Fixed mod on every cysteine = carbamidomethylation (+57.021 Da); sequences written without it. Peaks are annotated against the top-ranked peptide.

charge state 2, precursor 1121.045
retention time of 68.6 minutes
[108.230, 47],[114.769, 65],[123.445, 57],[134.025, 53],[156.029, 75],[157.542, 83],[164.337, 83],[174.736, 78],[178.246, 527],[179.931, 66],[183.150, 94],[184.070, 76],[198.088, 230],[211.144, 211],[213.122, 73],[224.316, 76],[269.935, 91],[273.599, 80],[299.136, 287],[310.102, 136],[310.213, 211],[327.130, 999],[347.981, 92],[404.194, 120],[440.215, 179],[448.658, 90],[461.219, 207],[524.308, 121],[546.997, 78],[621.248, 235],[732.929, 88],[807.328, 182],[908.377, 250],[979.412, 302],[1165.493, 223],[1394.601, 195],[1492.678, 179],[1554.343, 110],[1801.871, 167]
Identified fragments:
404.194 → y3 +PCK
461.219 → y4 +G
621.248 → y5 +C
807.328 → y6 +W
908.377 → y7 +T
979.412 → y8 +A
1165.493 → y9 +W
1492.678 → y12 +VDL
1801.871 → y15 +PLV
198.088 → b2 +[Delta:H(2)C(2)]-NG
327.130 → b3 +E
440.215 → b4 +L
310.102 → b3-NH3
299.136 → a3
183.150 → int LP-CO
211.144 → int LP
310.213 → int PLV
524.308 → int PLVVD
Peptide call: [Delta:H(2)C(2)]-NGELPLVVDLWATWCGPCK [85%]
Explained intensity: 66%; Protein's organism: Prevotella intermedia; Neutral mass: 2240.075 Da; Order taken from the database: N1-G2, P5-V7, V8-L10, P17-K19

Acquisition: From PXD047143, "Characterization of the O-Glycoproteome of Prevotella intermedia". The sample under study is from Prevotella intermedia ATCC 25611 = DSM 20706. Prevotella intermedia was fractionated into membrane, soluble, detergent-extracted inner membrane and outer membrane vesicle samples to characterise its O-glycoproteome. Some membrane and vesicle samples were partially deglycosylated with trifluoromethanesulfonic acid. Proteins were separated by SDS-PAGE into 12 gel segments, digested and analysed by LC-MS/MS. The protein sample was treated with trypsin for digestion. Data acquired on Orbitrap Fusion Lumos.